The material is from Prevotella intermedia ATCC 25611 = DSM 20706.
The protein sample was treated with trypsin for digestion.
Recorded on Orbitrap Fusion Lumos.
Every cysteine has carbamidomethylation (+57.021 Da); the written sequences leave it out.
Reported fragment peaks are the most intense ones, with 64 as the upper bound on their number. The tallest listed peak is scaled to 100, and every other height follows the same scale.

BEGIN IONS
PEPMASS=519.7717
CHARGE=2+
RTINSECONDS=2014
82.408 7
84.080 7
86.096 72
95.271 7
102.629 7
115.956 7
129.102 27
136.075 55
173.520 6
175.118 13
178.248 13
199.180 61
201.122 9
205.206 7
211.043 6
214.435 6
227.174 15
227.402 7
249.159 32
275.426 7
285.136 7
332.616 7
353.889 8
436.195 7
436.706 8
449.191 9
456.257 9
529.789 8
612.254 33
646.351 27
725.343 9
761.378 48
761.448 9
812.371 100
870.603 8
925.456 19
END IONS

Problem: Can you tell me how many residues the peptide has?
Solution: Residue count: 9.

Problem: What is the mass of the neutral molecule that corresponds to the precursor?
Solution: It comes to 1037.529 Da, via (m/z − 1.00728) × 2.

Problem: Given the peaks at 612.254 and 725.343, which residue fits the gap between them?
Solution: Measured gap 113.089 versus residue mass 113.084: a match to leucine or isoleucine (L/I).

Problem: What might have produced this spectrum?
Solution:
1. ILSIYCGGR: high

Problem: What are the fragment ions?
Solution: 812.37 y7 | 86.10 immonium L/I | 199.18 a2 | 136.08 immonium Y | 612.25 y5 | 925.46 y8 | 227.17 b2 | 175.12 y1 | 201.12 int. LS | 449.19 y4 | 725.34 y6

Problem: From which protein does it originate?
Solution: Acyltransferase 3 domain-containing protein (CTM59_11245, A0A2M8TIL9), residues 368 to 376 (shared; other genes: 13).

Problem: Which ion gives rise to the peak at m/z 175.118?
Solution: The ion y1 accounts for m/z 175.118: the last residue (R), charge 1+.